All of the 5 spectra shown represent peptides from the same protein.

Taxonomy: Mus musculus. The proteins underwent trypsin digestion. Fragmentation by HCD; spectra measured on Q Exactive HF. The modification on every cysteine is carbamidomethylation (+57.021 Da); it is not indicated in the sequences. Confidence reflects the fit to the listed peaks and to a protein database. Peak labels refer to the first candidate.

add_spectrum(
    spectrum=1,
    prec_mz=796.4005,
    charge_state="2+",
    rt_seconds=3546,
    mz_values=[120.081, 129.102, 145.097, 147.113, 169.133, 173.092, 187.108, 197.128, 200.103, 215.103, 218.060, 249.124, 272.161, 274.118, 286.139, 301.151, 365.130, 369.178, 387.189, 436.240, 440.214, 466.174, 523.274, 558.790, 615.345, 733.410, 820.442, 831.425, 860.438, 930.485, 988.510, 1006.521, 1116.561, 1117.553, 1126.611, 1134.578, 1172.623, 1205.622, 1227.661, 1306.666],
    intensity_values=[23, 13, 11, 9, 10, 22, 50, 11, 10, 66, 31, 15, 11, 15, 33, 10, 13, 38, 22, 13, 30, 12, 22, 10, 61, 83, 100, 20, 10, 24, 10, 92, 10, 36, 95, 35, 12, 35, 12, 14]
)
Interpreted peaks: {"y1-H2O": 129.102, "int. AT-CO": 145.097, "y1": 147.113, "int. AT": 173.092, "a2": 187.108, "int. AQ": 200.103, "b2": 215.103, "int. VAT": 272.161, "int. WS": 274.118, "b3": 286.139, "int. TAQ": 301.151, "b4-H2O": 369.178, "b4": 387.189, "y4": 436.240, "b5-H2O": 440.214, "y5": 523.274, "y10-H2O^2": 558.790, "y7": 733.410, "y8": 820.442, "y9-H2O": 988.510, "y9": 1006.521, "y10-H2O": 1116.561, "y10-NH3": 1117.553, "y10": 1134.578, "y11": 1205.622, "y12": 1306.666}
Sequences that fit:
- DVATAQWSPLSTTSK (99%)

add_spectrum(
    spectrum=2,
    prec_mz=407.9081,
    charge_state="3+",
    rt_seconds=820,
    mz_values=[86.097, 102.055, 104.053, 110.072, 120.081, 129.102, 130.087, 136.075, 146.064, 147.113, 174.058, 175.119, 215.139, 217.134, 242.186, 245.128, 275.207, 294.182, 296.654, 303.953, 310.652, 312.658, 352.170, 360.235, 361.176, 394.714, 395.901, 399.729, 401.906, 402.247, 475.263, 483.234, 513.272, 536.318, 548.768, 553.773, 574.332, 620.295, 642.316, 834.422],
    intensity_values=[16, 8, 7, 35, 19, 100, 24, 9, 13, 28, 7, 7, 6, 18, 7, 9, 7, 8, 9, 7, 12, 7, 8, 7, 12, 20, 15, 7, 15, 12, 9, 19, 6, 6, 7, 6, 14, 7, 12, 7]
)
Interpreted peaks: {"immonium L/I": 86.097, "immonium H": 110.072, "y1-H2O": 129.102, "y1-NH3": 130.087, "immonium Y": 136.075, "y1": 147.113, "y2": 275.207, "b4^2": 310.652, "b5-H2O^2": 352.170, "b5^2": 361.176, "p-H2O^3": 401.906, "b3": 483.234, "b4": 620.295, "b6": 834.422}
Sequences that fit:
- RYYHTLIKK (99%)

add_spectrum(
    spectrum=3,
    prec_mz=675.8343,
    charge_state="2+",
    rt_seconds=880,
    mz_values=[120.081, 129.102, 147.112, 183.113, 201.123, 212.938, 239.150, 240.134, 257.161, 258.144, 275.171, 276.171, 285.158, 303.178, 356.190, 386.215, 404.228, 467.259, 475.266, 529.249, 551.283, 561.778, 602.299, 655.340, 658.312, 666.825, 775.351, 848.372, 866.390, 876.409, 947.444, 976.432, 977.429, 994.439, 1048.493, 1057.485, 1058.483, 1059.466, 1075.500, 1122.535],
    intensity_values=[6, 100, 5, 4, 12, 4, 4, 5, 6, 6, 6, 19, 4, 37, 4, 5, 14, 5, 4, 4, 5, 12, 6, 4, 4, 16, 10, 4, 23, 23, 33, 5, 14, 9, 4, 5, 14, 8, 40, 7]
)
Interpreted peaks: {"immonium F": 120.081, "int. TV-H2O": 183.113, "int. TV": 201.123, "int. KQ": 257.161, "b2": 276.171, "y2": 303.178, "b3-H2O": 386.215, "b3": 404.228, "b4": 475.266, "y9-H2O^2": 529.249, "y10^2": 602.299, "p-H2O^2": 666.825, "y6": 775.351, "y7": 876.409, "y8": 947.444, "b9": 1048.493, "y9-H2O": 1057.485, "y9-NH3": 1058.483, "y9": 1075.500}
Sequences that fit:
- FKQATVEEDQR (95%)

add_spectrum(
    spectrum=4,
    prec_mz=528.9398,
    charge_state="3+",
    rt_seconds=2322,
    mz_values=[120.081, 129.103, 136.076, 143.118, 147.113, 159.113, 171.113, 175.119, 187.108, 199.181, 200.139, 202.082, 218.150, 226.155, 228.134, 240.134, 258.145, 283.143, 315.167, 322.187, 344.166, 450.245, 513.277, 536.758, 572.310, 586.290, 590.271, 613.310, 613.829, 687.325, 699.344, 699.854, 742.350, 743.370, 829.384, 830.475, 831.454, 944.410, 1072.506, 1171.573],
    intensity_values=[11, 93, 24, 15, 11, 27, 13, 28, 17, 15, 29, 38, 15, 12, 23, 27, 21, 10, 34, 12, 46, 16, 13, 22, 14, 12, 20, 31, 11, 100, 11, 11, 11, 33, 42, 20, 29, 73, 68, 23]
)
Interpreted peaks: {"immonium F": 120.081, "immonium Y": 136.076, "a2": 159.113, "y1": 175.119, "b2": 187.108, "int. NL-CO": 200.139, "int. SN": 202.082, "int. NL": 228.134, "b3-H2O": 283.143, "int. SNL": 315.167, "y2": 322.187, "y3": 450.245, "y8^2": 536.758, "y9^2": 586.290, "y4": 613.310, "y11^2": 699.854, "y5": 742.350, "y12^2": 743.370, "y6": 829.384, "y7": 944.410, "y8": 1072.506, "y9": 1171.573}
Sequences that fit:
- VSNLVKDSEYQFR (99%)

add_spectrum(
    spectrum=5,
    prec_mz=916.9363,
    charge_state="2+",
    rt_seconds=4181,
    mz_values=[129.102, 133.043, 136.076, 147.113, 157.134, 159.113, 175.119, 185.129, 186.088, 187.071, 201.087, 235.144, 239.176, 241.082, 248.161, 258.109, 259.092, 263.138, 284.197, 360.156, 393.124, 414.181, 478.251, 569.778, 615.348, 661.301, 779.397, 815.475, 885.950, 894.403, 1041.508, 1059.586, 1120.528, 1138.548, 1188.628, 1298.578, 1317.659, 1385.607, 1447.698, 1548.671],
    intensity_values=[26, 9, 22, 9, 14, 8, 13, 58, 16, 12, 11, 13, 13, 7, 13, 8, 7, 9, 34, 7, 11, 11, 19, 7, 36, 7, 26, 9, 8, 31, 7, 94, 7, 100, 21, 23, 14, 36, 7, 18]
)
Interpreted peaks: {"y1": 175.119, "b2": 187.071, "b3": 258.109, "y5": 615.348, "y9": 1059.586, "y10": 1188.628, "y11": 1317.659}
Sequences that fit:
- GEAEEEEPFSLPLTER (99%)
Probably mixed in: IAVYSCPFDGMITETK/2 at m/z 916.43, with y1 147.113, b2 185.129, y2 248.161, b3 284.197, y4 478.251, y7 779.397, y10 1138.548, y11 1298.578, y12 1385.607, y13 1548.671

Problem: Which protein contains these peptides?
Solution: Titin (Ttn, A2ASS6).